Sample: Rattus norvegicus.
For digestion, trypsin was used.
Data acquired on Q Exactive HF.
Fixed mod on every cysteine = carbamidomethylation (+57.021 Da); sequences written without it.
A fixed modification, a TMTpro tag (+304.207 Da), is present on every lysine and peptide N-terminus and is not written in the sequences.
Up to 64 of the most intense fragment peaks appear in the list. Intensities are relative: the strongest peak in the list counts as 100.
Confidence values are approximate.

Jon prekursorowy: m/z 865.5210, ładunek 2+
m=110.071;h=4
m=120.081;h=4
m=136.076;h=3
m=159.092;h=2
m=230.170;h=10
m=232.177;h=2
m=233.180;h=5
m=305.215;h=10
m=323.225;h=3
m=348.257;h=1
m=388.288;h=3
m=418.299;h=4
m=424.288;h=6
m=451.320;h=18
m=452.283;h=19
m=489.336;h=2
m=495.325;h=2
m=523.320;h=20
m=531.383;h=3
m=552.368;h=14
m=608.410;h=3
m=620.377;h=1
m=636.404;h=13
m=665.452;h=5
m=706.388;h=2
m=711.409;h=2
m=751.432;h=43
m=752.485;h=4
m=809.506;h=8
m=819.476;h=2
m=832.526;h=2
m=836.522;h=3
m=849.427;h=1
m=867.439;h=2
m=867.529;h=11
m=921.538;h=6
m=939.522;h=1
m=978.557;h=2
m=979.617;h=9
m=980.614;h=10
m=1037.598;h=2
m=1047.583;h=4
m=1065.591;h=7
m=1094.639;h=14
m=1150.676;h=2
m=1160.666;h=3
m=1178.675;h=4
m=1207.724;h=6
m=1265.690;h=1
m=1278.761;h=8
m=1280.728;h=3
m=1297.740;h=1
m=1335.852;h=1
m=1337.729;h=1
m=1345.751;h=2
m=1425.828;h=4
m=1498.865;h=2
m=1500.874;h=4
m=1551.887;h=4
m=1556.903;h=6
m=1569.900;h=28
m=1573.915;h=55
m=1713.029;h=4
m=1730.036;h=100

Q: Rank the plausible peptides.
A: FAIDIGGSLTK
How sure: secure, 99%

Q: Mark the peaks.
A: y1 (451.320) | y2 (552.368) | y3 (665.452) | y4 (752.485) | y5 (809.506) | y7 (979.617) | y8 (1094.639) | y9 (1207.724) | y10 (1278.761) | b1 (452.283) | b2 (523.320) | b3 (636.404) | b4 (751.432) | b6 (921.538) | b7 (978.557) | b8 (1065.591) | b9 (1178.675) | b8-H2O (1047.583) | b9-H2O (1160.666) | a1 (424.288) | a2 (495.325) | a3 (608.410) | a8 (1037.598) | a9 (1150.676) | parent (1730.036) | immonium F (120.081) | intact tag (305.215) | y7 M+1 (980.614)

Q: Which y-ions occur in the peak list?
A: y1, y2, y3, y4, y5, y7, y8, y9 and y10.

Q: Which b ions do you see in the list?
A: b1, b2, b3, b4, b6, b7, b8 and b9.

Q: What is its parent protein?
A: 4'-phosphopantetheine phosphatase (Pank4, Q923S8), residues 37 to 47.